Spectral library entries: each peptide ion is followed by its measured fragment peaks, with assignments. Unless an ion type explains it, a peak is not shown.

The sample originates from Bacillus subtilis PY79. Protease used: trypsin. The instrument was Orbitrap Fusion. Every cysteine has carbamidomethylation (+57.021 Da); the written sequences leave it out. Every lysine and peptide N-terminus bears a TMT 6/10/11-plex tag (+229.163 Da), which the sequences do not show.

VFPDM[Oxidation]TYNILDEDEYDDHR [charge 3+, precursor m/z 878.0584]
312.178;100 (y_2),
230.170;97 (cleaved tag),
476.308;75 (b_2),
688.389;74 (b_4),
329.239;69 (b_1),
136.076;58 (immonium Y),
175.119;53 (y_1),
301.244;32 (a_1),
936.472;23 (b_6),
110.071;19 (immonium H),
918.460;19 (b_6-H2O),
1193.435;19 (y_9),
835.425;18 (b_5),
213.087;16 (int(PD)),
1149.582;15 (b_8-CH4SO),
834.339;13 (y_6),
360.124;12 (int(PDM[Oxidation])),
1306.522;12 (y_10),
872.471;12 (b_6-CH4SO),
771.425;12 (b_5-CH4SO),
1078.408;10 (y_8),
1213.580;9 (b_8),
427.206;8 (y_3),
120.081;8 (immonium F),
229.119;8 (int(LD)),
102.055;8 (immonium E),
201.124;7 (int(LD-CO)),
295.152;7 (y_2-NH3)
ID confidence: very strong, 99%

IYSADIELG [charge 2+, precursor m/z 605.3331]
779.415;100 (b_5),
230.171;25 (cleaved tag),
892.499;15 (b_6),
1021.542;13 (b_7),
343.255;12 (b_1),
506.319;11 (b_2),
593.351;8 (b_3),
136.076;8 (immonium Y),
102.055;7 (immonium E),
664.388;7 (b_4),
189.124;6 (y_2),
315.260;5 (a_1),
993.546;4 (a_7),
201.124;3 (int(DI-CO)),
864.504;3 (a_6),
215.140;3 (int(IE-CO)),
575.340;3 (b_3-H2O),
243.134;2 (int(IE)),
478.324;2 (a_2),
225.124;1 (int(IE-H2O)),
636.393;1 (a_4),
229.119;1 (int(DI))
ID confidence: very strong, 99%

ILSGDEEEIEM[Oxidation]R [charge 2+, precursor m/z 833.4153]
230.171;100 (cleaved tag),
1102.548;39 (b_8),
801.416;39 (precursor-CH4SO 2+),
343.255;33 (b_1),
715.421;31 (b_5),
1259.577;30 (y_11-CH4SO),
315.260;30 (a_1),
258.157;27 (y_2-CH4SO),
887.413;27 (y_7-CH4SO),
973.506;26 (b_7),
175.119;20 (y_1),
1146.491;19 (y_10-CH4SO),
844.464;18 (b_6),
456.340;17 (b_2),
500.284;11 (y_4-CH4SO),
1074.554;10 (a_8),
1059.460;10 (y_9-CH4SO),
629.327;8 (y_5-CH4SO),
1215.632;8 (b_9),
158.093;7 (y_1-NH3),
543.372;7 (b_3),
945.511;7 (a_7),
1344.675;6 (b_10),
1187.638;6 (a_9),
102.055;5 (immonium E),
816.467;5 (a_6),
388.136;4 (int(EEE)),
600.393;4 (b_4),
322.155;4 (y_2),
387.199;3 (y_3-CH4SO),
1002.439;3 (y_8-CH4SO),
428.345;3 (a_2)
ID confidence: very strong, 99%

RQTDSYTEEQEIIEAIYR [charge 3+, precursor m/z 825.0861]
730.407;100 (b_4),
1210.594;55 (b_8),
764.433;52 (y_6),
1339.642;50 (b_9),
230.170;49 (cleaved tag),
952.507;41 (a_6),
136.076;41 (immonium Y),
1596.737;40 (b_11),
1006.559;39 (y_8),
1467.695;37 (b_10),
175.119;35 (y_1),
877.518;35 (y_7),
522.305;32 (y_4),
651.348;30 (y_5),
1081.552;27 (b_7),
980.503;27 (b_6),
817.437;26 (b_5),
1311.639;24 (a_9),
1182.599;24 (a_8),
1063.531;22 (b_7-H2O),
1053.557;21 (a_7),
321.156;20 (y_2-NH3),
314.171;17 (int(IEA)),
713.380;16 (b_4-NH3),
102.055;15 (immonium E),
1134.617;15 (y_9),
243.134;14 (int(EI)),
1117.591;13 (y_9-NH3),
800.413;13 (b_5-NH3),
1439.703;12 (a_10),
1263.660;12 (y_10),
1568.740;12 (a_11),
1579.714;10 (b_11-NH3),
1192.582;10 (b_8-H2O),
258.109;9 (int(EQ))
ID confidence: very strong, 99%